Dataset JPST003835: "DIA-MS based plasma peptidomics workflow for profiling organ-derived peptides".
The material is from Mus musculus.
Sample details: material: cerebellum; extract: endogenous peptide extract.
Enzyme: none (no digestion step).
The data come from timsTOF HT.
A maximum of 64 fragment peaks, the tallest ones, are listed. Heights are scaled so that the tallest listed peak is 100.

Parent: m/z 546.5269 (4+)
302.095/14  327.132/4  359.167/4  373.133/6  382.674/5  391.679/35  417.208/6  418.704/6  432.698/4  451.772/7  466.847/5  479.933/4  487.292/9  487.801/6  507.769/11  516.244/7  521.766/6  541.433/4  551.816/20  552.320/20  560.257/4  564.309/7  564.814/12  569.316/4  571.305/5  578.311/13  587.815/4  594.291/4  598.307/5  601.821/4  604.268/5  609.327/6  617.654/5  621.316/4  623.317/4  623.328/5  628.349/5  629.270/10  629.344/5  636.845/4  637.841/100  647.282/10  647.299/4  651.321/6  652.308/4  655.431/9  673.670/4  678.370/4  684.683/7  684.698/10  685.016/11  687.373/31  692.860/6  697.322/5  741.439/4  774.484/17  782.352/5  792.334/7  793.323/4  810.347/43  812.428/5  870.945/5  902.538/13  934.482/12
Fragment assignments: internal GDEA = 373.133, y8(2+) = 451.772, y9(2+) = 487.292, y10(2+) = 551.816, y10(2+)+i = 552.320, b5 = 560.257, b16(3+) = 594.291, y11(2+) = 609.327, b6-18 = 629.270, y12(2+) = 637.841, b6 = 647.282, y13-18(2+) = 678.370, y19(3+) = 684.683, y19(3+)+i = 685.016, y13(2+) = 687.373, y7 = 774.484, a7 = 782.352, b7-18 = 792.334, b7-17 = 793.323, b7 = 810.347, y15(2+) = 812.428, y8 = 902.538
Call: MGQKDSYVGDEAQSKRGILT - almost certain
PTMs: none | Formula: C91H151N27O33S | Monoisotopic mass: 2182.0688 Da | Share of listed intensity explained: 55% | Cleavages seen: 11 of 19 | Order not shown by the fragments: G2-D5, S14-R16, G17-T20